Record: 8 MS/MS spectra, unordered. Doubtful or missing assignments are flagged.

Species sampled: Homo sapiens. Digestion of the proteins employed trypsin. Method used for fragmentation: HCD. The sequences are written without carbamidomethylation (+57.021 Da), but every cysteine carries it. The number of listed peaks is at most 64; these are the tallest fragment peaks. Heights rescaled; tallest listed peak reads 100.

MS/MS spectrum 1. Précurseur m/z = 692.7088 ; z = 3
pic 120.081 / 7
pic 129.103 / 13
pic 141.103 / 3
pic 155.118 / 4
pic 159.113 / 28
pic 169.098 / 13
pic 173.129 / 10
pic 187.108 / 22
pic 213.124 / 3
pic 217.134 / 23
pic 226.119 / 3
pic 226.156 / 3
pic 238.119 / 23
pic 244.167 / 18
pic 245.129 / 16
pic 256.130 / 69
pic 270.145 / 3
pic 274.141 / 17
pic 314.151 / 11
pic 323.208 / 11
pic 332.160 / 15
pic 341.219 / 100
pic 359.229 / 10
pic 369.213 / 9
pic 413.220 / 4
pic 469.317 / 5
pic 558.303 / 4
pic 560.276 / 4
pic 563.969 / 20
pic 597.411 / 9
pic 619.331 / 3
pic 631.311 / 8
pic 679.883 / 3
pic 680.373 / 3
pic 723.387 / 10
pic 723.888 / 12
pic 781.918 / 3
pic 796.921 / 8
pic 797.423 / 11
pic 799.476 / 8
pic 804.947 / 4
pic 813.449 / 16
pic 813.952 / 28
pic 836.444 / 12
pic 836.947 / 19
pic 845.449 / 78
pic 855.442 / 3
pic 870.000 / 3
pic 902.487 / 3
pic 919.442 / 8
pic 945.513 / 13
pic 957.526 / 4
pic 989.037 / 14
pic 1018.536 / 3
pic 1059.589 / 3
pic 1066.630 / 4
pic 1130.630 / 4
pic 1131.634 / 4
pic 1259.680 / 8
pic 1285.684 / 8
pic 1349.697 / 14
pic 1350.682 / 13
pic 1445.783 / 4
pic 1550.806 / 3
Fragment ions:
mz,ion
244.167,y2
341.219,y3
469.317,y4
597.411,y5
799.476,y7
1059.589,y9
1259.680,y11
679.883,y12^2
1445.783,y13
723.387,y13^2
796.921,y14^2
845.449,y15^2
945.513,y17^2
989.037,y18^2
187.108,b2
274.141,b3
1130.630,b11
129.103,y1-H2O
226.156,y2-H2O
323.208,y3-H2O
1066.630,y10-CH4SO
813.449,y15-CH4SO^2
836.444,y15-H2O^2
836.947,y15-NH3^2
169.098,b2-H2O
256.130,b3-H2O
369.213,b4-H2O
159.113,a2
217.134,int PF-CO
245.129,int PF
314.151,int PFS-H2O
332.160,int PFS
560.276,int PFSVE
631.311,int PFSVEA
120.081,immonium F
723.888,y13^2 isotope
797.423,y14^2 isotope
813.952,y15-CH4SO^2 isotope
1131.634,b11 isotope
Putative peptide: VSSLPFSVEALM[Oxidation]SDKKPPK
Probability correct: 99%
Other candidates: n/a
Calculated monoisotopic mass: 2075.0973 Da; Precursor mass error: +3.5 ppm; Observed mass: 2075.105 Da; Order not shown by the fragments: E9-A10, S13-D14, P18-K19

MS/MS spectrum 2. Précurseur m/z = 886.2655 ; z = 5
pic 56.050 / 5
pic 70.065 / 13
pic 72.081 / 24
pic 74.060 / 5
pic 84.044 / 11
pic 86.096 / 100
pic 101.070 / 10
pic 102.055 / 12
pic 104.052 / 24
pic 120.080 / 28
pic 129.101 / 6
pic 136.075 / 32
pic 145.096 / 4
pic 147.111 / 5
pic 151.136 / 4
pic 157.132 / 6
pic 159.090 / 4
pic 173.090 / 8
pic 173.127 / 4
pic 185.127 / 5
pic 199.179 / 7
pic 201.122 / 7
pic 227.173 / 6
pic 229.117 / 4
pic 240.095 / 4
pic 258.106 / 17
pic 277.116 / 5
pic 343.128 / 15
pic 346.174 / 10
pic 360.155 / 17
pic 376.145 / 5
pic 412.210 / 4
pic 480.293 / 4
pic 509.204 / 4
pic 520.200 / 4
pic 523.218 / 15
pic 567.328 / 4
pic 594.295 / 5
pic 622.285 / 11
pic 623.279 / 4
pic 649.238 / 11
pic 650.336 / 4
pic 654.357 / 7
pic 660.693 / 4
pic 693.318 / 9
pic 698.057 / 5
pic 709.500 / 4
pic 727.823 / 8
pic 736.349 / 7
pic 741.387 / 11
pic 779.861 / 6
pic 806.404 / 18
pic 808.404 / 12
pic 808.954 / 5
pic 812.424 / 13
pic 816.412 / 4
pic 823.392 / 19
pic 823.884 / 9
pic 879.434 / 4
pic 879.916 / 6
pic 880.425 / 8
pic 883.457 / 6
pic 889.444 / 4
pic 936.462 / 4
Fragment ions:
mz,ion
412.210,y7^2
736.349,y13^2
779.861,y14^2
879.916,y16^2
936.462,y17^2
698.057,b19^3
727.823,y13-NH3^2
84.044,a1
145.096,int TA-CO
157.132,int AL-CO
173.090,int TA
173.127,int LS-CO
185.127,int AL
199.179,int IL-CO
201.122,int LS
227.173,int IL
229.117,int DL
70.065,immonium P
72.081,immonium V
74.060,immonium T
86.096,immonium L/I
101.070,immonium Q
102.055,immonium E
120.080,immonium F
136.075,immonium Y
880.425,y16^2 isotope
Putative peptide: [Gln->pyro-Glu]-QKAEADKNDKSVKDLVILLYETALLSSGFSLEDPQTHANR
Probability correct: 60%
Other candidates: something unlisted (prob. 40%)
Observed mass: 4426.291 Da

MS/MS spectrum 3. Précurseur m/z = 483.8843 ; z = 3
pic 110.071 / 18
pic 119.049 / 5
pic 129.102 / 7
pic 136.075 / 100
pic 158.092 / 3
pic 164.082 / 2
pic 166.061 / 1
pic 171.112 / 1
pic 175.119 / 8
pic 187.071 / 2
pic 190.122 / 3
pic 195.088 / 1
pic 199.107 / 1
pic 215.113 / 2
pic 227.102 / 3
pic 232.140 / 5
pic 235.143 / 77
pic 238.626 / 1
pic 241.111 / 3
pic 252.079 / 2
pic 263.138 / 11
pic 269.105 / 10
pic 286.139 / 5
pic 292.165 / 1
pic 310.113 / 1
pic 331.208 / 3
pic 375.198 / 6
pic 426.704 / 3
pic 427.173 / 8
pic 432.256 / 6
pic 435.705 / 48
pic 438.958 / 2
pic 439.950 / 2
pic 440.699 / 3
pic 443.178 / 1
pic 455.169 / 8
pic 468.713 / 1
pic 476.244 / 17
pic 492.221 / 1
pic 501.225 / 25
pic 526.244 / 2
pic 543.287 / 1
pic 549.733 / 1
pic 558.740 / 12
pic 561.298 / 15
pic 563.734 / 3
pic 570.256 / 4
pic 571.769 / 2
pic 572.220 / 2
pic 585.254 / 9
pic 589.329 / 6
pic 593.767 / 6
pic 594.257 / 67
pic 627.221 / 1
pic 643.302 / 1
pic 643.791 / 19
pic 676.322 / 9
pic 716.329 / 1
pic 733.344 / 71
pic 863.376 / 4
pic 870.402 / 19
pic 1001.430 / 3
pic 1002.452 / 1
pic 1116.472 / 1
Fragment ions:
mz,ion
175.119,y1
232.140,y2
331.208,y3
432.256,y4
561.298,y5
676.322,y6
733.344,y7
870.402,y8
435.705,y8^2
501.225,y9^2
1116.472,y10
558.740,y10^2
594.257,y11^2
643.791,y12^2
263.138,b2
158.092,y1-NH3
215.113,y2-NH3
543.287,y5-H2O
426.704,y8-H2O^2
492.221,y9-H2O^2
549.733,y10-H2O^2
585.254,y11-H2O^2
235.143,a2
171.112,int VA
187.071,int AN[Deamidated]
195.088,int HG
241.111,int MH-CO
269.105,int MH
286.139,int VAN[Deamidated]
310.113,int HGD
455.169,int AN[Deamidated]MH
110.071,immonium H
136.075,immonium Y
Putative peptide: YVAN[Deamidated]MHGDETVGR
Probability correct: 99%
Other candidates: n/a
Calculated monoisotopic mass: 1448.6354 Da; Precursor mass error: -3.0 ppm; Observed mass: 1448.631 Da; Order not shown by the fragments: none

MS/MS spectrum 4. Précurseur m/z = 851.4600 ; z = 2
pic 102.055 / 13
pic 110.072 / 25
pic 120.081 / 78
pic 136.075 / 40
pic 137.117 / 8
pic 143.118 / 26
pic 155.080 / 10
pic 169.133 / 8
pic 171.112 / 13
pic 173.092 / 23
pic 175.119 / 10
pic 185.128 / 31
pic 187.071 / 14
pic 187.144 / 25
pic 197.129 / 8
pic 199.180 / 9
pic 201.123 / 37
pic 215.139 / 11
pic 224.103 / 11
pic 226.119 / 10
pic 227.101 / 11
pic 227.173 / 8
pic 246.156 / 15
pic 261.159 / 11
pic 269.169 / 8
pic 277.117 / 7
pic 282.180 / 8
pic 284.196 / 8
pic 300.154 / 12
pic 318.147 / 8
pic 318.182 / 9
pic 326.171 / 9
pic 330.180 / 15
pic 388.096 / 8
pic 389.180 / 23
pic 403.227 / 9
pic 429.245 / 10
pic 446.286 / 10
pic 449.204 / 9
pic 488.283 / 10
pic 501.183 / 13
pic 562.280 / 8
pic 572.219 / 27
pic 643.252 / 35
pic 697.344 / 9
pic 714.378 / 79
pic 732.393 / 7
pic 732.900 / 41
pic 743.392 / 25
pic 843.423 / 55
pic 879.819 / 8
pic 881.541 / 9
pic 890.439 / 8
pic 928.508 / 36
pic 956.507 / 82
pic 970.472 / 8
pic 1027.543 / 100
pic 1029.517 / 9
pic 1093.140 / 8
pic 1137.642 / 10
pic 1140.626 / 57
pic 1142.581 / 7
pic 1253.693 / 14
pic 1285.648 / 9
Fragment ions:
mz,ion
175.119,y1
246.156,y2
488.283,y4
714.378,y6
843.423,y7
956.507,y8
1027.543,y9
1140.626,y10
449.204,b4
697.344,y6-NH3
185.128,int LA
227.101,int EP
261.159,int FL
102.055,immonium E
120.081,immonium F
Putative peptide: [Acetyl]-ATSFLLALEPELEAR
Probability correct: 99%
Other candidates: n/a
Calculated monoisotopic mass: 1700.8985 Da; Precursor mass error: +4.1 ppm; Observed mass: 1700.905 Da; Order not shown by the fragments: A1-F4, P10-E11, L12-E13

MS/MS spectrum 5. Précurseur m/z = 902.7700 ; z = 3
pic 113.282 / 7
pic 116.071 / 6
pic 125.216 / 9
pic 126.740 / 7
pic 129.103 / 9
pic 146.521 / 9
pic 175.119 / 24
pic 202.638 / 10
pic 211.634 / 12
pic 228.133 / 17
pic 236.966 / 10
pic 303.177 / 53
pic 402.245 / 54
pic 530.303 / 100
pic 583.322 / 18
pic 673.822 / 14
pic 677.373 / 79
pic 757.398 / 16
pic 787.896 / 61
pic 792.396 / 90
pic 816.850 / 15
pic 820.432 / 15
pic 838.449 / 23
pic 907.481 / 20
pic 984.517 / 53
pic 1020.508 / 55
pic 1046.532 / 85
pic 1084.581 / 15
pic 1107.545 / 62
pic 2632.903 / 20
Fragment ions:
mz,ion
175.119,y1
303.177,y2
402.245,y3
530.303,y5
677.373,y6
792.396,y7
1020.508,y9
1107.545,y10
583.322,b8
984.517,b12
838.449,b11-H2O
228.133,int VQ
Putative peptide: IGVGGGAASSVQVQGDNTSDLDFGAVQR via the M+1 peak
Probability correct: 30%
Other candidates: IGVGGGAASSVQVQ[Deamidated]GDNTSDLDFGAVQR (prob. 25%); IGVGGGAASSVQVQGDN[Deamidated]TSDLDFGAVQR (prob. 25%); IGVGGGAASSVQ[Deamidated]VQGDNTSDLDFGAVQR (prob. 10%)
Observed mass: 2705.288 Da (M+1 peak)

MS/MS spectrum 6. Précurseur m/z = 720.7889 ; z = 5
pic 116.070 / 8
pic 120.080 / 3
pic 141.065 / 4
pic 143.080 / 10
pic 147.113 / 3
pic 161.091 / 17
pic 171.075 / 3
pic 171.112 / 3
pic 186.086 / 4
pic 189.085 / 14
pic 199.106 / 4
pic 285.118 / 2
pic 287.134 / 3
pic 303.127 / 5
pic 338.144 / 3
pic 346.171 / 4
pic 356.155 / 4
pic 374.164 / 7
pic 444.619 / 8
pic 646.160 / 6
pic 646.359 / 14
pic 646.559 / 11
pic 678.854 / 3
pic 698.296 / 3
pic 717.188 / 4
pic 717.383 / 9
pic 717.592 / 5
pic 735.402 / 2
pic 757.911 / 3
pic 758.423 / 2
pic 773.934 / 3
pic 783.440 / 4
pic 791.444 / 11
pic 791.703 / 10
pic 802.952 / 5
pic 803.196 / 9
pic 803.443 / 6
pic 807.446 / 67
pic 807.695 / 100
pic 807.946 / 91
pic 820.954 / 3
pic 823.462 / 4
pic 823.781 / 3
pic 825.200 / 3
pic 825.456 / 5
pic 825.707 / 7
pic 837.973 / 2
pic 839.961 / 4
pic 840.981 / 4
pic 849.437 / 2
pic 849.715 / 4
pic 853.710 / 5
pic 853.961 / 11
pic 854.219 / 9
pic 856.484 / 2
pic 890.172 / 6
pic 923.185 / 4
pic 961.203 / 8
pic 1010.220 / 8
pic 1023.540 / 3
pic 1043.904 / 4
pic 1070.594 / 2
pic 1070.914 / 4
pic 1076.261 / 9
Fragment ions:
mz,ion
147.113,y1
1023.540,y10
791.444,y15^2
840.981,y16^2
823.462,y23^3
856.484,y24^3
890.172,y25^3
923.185,y26^3
961.203,y27^3
1010.220,y28^3
1043.904,y29^3
189.085,b2
303.127,b4
374.164,b5
1076.261,b32^3
171.075,b2-H2O
285.118,b4-H2O
356.155,b5-H2O
161.091,a2
346.171,a5
717.188,prec-H2O^5
717.383,prec-NH3^5
186.086,int GGA
287.134,int TGGA
120.080,immonium F
Putative peptide: STGGAPTFNVTVTKTDKTLVLLM[Oxidation]GKEGVHGGLINK
Probability correct: 90%
Other candidates: n/a
Calculated monoisotopic mass: 3598.9393 Da; Precursor mass error: -8.6 ppm; Observed mass: 3598.908 Da; Order not shown by the fragments: S1-T2, T13-L19, L21-K25, E26-L32, I33-N34

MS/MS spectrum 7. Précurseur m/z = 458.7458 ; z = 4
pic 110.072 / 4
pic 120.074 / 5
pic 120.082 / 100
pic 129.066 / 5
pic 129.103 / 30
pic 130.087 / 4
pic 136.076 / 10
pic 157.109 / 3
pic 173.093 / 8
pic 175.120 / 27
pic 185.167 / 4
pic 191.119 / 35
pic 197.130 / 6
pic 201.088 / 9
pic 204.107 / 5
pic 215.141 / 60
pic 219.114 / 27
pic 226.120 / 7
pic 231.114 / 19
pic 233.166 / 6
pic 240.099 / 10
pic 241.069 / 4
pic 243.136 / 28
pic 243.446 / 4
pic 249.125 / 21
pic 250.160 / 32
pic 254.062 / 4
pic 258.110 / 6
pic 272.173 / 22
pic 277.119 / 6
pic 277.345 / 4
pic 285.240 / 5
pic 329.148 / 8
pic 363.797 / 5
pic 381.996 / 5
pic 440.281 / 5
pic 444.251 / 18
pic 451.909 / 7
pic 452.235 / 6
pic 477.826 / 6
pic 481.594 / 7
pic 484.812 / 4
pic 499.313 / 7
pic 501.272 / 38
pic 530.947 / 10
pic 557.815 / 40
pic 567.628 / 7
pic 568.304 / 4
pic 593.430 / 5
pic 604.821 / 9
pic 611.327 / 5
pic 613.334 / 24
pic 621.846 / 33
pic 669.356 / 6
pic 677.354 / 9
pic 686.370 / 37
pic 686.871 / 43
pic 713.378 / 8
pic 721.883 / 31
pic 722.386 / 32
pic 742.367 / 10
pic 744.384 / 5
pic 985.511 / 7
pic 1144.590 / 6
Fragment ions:
mz,ion
175.120,y1
272.173,y2
499.313,y4
250.160,y4^2
444.251,y7^2
501.272,y8^2
557.815,y9^2
621.846,y10^2
686.370,y11^2
721.883,y12^2
481.594,y12^3
243.136,b2
157.109,y1-H2O
611.327,y5-NH3
742.367,y6-NH3
613.334,y10-NH3^2
677.354,y11-H2O^2
713.378,y12-NH3^2
215.141,a2
173.093,int AE-CO
191.119,int FA-CO
201.088,int AE
219.114,int FA
240.099,int EQ-H2O
249.125,int EF-CO
258.110,int EQ
277.119,int EF
329.148,int AEQ
120.082,immonium F
686.871,y11^2 isotope
722.386,y12^2 isotope
Putative peptide: IEFAEQINKMEARPR
Probability correct: 99%
Other candidates: n/a
Calculated monoisotopic mass: 1830.9411 Da; Precursor mass error: +7.1 ppm; Observed mass: 1830.954 Da; Order not shown by the fragments: I1-E2, K9-E11, A12-R13

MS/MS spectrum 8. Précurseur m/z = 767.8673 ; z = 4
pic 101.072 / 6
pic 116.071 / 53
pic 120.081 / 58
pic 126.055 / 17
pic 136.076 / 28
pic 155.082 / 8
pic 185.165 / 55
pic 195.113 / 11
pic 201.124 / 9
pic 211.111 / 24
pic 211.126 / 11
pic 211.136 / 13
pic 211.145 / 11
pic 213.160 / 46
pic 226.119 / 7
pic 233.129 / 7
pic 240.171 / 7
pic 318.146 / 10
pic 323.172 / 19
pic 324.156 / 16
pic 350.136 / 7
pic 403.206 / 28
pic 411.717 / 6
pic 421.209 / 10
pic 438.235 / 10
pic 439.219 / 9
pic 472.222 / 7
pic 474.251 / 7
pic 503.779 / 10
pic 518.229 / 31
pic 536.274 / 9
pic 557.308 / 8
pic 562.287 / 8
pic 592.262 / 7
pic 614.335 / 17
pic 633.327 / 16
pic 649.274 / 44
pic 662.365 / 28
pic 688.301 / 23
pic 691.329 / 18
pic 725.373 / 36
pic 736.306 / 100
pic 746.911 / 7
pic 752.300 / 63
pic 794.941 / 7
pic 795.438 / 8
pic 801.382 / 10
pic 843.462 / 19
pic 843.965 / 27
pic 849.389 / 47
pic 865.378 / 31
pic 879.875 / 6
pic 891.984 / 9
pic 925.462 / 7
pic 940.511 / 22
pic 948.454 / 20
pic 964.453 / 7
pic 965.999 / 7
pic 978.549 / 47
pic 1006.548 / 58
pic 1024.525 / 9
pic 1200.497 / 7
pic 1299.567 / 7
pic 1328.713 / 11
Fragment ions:
mz,ion
403.206,y3
518.229,y4
649.274,y5
736.306,y6
849.389,y7
948.454,y8
213.160,b2
562.287,b5
691.329,b6
185.165,a2
350.136,int YDA
101.072,immonium Q
136.076,immonium Y
Putative peptide: VLYDAELSQM[Oxidation]QTHVSDTSVVLSMDNNR
Probability correct: 90%
Other candidates: n/a
Calculated monoisotopic mass: 3067.4227 Da; Precursor mass error: +5.7 ppm; Observed mass: 3067.440 Da; Order not shown by the fragments: V1-L2, Y3-A5, L7-V19, N25-R27